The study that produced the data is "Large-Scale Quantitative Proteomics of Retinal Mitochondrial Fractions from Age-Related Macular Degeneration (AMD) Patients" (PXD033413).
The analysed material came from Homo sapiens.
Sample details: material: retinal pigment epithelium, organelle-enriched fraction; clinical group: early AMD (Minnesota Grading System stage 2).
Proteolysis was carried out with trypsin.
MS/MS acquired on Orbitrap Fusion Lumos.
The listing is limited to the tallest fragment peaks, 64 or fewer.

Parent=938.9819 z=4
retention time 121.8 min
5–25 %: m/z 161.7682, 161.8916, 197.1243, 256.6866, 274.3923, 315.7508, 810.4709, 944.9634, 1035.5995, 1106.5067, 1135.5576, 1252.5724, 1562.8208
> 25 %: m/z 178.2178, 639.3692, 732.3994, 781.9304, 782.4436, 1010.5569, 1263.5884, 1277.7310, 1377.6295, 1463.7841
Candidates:
1. ILTVEDHYYEGGIGEAVSSAVVGEPGITVTHLAVNR (0.60)
Assignments: 639.37 is y12^2, 732.40 is y14^2, 781.93 is y15^2, 1263.59 is b10, 1277.73 is y12, 1377.63 is b12, 1463.78 is y14